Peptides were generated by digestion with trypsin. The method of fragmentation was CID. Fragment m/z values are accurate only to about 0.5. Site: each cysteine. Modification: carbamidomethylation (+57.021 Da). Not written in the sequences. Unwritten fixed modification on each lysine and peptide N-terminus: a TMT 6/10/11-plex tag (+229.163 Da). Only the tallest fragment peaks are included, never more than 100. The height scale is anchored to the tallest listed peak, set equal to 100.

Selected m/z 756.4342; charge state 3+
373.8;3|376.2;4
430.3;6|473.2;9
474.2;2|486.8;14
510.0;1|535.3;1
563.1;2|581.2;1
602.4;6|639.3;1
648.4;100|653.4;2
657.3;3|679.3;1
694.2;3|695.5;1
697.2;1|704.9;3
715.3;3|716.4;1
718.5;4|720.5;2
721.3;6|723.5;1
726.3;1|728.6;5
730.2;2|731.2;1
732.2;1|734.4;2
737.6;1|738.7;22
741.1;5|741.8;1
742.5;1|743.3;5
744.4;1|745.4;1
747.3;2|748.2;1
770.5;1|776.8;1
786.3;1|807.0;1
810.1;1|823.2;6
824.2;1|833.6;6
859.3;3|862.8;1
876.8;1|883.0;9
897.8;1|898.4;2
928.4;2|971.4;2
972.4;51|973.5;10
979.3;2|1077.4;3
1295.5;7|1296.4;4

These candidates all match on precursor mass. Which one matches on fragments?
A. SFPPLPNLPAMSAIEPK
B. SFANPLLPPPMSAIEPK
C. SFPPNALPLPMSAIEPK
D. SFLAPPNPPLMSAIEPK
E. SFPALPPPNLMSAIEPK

B; SFANPLLPPPMSAIEPK.

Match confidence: high, 99%
Fragment ions: {"376.2": "y1 +K", "473.2": "y2 +P", "602.4": "y3 +E", "715.3": "y4 +I", "1295.5": "y10", "648.4": "y10++", "704.9": "y11++ +L", "859.3": "b6", "972.4": "b7 +L", "486.8": "b7++", "833.6": "b14++", "474.2": "y2 M+1", "716.4": "y4 M+1", "973.5": "b7 M+1", "1296.4": "y10 M+1"}